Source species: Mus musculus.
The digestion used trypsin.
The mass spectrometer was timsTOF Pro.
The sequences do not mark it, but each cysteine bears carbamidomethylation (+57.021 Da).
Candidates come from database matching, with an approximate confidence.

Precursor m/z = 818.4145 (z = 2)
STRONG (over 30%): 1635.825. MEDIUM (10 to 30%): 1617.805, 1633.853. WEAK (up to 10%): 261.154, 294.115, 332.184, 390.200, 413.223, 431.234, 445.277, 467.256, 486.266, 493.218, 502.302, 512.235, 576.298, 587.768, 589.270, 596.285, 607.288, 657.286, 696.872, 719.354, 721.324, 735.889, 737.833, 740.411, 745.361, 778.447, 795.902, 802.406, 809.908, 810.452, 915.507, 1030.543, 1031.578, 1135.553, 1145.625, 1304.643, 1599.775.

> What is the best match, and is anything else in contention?
(fo)-HQAQIDHYLGLANK
Est. probability: 85%
Alternatives: something unlisted (15%)

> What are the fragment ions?
y2 (261.15), b2 (294.12), y4 (445.28), b4 (493.22), y5 (502.30), b10-NH3^2 (587.77), b5-NH3 (589.27), b10^2 (596.29), b6 (721.32), y13^2 (735.89), b13^2 (745.36), y7 (778.45), p-NH3^2 (809.91), y8 (915.51), y9 (1030.54), b11 (1304.64), p (1635.83)

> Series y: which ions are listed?
y2, y4, y5, y7, y8, y9 and y13.